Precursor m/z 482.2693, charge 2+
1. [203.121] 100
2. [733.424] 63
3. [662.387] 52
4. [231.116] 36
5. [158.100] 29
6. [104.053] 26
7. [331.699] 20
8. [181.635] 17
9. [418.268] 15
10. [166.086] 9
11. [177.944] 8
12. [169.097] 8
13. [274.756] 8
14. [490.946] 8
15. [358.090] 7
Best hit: MVAPFTGLK
Estimated confidence: 75%
Matched peaks: a(2) = 203.121 | y(7) = 733.424 | y(6) = 662.387 | b(2) = 231.116 | Imm-M = 104.053 | y(6)++ = 331.699 | y(4) = 418.268 | internal-AP = 169.097

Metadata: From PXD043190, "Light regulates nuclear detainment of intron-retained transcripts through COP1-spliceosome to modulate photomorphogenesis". Species sampled: Arabidopsis thaliana. Sample details: genotype: DCS2 overexpression (YFP tag); treatment: immunoprecipitation bait DCS2 (YFP tag). Proteins were cut into peptides with trypsin. Acquired on Orbitrap Fusion with HCD.